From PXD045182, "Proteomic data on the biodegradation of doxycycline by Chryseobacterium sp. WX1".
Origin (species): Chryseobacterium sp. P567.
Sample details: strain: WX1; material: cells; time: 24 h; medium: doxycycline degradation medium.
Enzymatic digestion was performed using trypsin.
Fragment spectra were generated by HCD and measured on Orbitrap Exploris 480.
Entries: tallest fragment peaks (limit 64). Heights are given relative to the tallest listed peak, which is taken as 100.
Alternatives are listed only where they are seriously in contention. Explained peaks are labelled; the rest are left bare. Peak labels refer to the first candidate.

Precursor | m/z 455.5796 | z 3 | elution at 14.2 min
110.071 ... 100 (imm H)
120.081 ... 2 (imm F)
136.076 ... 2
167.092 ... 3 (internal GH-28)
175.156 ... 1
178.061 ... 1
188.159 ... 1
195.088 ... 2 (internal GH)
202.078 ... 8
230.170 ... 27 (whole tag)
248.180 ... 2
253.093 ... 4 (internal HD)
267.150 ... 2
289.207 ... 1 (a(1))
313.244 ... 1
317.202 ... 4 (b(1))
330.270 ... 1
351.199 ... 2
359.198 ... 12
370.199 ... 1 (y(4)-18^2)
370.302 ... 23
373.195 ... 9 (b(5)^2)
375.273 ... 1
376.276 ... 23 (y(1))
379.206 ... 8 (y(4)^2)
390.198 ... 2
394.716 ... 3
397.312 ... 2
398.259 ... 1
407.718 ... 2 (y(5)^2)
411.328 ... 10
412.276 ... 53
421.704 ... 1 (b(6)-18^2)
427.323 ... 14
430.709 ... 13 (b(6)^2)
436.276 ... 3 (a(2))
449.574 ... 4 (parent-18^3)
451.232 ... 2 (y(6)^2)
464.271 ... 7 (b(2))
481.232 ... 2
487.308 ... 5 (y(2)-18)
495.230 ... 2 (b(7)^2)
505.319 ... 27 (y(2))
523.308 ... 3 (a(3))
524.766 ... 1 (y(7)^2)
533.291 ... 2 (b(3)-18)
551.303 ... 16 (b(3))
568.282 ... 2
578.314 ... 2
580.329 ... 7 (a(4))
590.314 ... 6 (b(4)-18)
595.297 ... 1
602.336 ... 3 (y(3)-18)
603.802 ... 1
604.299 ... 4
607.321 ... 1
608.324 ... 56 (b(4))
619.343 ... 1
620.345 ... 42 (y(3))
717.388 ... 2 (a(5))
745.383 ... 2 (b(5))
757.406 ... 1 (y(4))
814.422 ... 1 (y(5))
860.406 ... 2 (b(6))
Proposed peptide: (tmt)-SFSGHDEK(tmt), secure
Modifications: a TMT 6/10/11-plex tag on the N-terminus and a TMT 6/10/11-plex tag on K8
Chemical formula: C54[13C]8H95N13[15N]2O19
Neutral mass: 1363.717 Da
Order taken from the database: none